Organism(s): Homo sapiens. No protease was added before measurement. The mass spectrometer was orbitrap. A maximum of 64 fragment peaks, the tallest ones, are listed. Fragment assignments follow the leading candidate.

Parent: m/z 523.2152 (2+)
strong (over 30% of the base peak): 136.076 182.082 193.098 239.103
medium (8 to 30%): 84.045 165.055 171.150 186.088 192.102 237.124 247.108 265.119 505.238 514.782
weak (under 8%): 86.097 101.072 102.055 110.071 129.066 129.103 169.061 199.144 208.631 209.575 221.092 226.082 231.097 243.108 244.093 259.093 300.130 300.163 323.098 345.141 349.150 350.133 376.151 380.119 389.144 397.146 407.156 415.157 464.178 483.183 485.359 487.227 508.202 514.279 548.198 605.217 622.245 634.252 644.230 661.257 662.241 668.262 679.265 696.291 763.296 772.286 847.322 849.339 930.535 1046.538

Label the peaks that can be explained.
182.082 → y1 +Y
239.103 → y2 +G
265.119 → b2 +YT
508.202 → b4 +EN
622.245 → b6 +GG
679.265 → b7 +G
221.092 → y2-18
349.150 → y3-18
350.133 → y3-17
407.156 → y4-17
464.178 → y5-17
763.296 → y8-18
247.108 → b2-18
376.151 → b3-18
548.198 → b5-17
605.217 → b6-17
661.257 → b7-18
662.241 → b7-17
847.322 → b9-17
237.124 → a2
186.088 → internal-GQ
226.082 → internal-EN-18
231.097 → internal-TE
243.108 → internal-GGQ
244.093 → internal-EN
300.130 → internal-GGGQ
345.141 → internal-TEN
84.045 → imm E-18
101.072 → imm Q
102.055 → imm E
136.076 → imm Y

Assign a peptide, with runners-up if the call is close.
YTENGGGQGY, probability 99%

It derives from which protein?
Hematopoietic progenitor cell antigen CD34 (CD34, P28906), residues 330 to 339.

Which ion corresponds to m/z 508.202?
The ion at m/z 508.202 is b4, corresponding to the first 4 residues (YTEN), charge 1+.

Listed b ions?
b2, b4, b6 and b7.